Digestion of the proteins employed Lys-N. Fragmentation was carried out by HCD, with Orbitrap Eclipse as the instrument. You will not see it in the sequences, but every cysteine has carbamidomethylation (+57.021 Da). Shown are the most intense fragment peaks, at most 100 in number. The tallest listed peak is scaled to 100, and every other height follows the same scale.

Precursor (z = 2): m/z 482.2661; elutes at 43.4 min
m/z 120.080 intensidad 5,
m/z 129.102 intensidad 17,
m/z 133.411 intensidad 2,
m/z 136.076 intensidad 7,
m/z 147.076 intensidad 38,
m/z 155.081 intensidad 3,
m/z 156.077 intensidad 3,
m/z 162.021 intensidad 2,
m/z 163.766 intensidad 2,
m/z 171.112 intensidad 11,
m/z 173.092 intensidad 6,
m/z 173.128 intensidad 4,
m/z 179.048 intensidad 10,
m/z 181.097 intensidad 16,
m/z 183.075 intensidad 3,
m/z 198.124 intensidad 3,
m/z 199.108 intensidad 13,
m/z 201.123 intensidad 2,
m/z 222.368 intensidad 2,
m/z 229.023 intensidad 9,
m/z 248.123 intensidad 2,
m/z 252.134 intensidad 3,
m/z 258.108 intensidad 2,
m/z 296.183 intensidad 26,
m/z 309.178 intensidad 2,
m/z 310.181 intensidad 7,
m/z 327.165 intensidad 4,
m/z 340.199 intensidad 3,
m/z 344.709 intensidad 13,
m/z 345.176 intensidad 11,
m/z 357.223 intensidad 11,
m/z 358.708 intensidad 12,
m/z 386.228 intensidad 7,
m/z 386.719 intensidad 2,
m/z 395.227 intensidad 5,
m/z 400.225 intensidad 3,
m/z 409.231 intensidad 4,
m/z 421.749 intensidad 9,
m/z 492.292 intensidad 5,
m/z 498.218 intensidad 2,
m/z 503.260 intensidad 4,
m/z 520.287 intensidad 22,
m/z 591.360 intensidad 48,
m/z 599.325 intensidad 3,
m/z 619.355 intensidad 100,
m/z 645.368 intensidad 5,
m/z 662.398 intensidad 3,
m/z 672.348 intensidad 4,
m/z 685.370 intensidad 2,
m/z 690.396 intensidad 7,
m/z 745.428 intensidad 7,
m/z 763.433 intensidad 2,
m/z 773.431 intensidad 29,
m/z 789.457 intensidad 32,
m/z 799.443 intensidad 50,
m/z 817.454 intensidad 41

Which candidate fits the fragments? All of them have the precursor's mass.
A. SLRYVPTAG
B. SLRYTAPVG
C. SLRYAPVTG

(A)
A count of matched b and y ions gives 11 for A, 3 for B and 3 for C.

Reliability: firm, 99%
Marked peaks: 147.076 y2; 248.123 y3; 345.176 y4; 201.123 b2; 357.223 b3; 520.287 b4; 619.355 b5; 310.181 b5++; 358.708 b6++; 817.454 b7; 409.231 b7++; 327.165 y4-H2O; 340.199 b3-NH3; 503.260 b4-NH3; 252.134 b4-NH3++; 799.443 b7-H2O; 400.225 b7-H2O++; 173.128 a2; 492.292 a4; 591.360 a5; 789.457 a7; 155.081 int TA-H2O; 171.112 int PT-CO; 173.092 int TA; 181.097 int PT-H2O; 199.108 int PT; 136.076 Y immonium